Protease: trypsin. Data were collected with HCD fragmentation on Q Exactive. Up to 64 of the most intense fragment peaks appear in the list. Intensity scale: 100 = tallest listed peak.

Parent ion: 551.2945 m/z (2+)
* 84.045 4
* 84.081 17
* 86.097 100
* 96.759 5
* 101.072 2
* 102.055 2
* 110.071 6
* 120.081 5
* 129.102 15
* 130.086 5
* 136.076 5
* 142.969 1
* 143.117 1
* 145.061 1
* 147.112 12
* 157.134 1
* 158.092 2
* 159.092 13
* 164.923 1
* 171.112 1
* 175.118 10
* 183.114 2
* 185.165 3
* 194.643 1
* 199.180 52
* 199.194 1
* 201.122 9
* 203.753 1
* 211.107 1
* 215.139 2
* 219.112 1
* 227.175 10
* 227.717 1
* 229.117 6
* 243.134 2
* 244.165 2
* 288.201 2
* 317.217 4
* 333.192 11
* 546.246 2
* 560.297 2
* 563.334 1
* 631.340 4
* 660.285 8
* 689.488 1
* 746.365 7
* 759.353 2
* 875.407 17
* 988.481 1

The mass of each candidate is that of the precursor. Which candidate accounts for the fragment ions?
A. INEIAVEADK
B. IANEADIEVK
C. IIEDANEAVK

Answer: C
The number of matched b and y ions is 2 for A, 2 for B and 7 for C.

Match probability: 99%
Peak assignments:
L/I immonium 86.097
a2 199.180
K-NH3 immonium 84.081
y8 875.407
y1-H2O 129.102
y1 147.112
b2 227.175
y7 746.365
y1-NH3 130.086
y3 317.217
y6 631.340
E-H2O immonium 84.045
int. IE-CO 215.139
E immonium 102.055
y5 560.297
int. IE 243.134
int. AV 171.112
int. AV-CO 143.117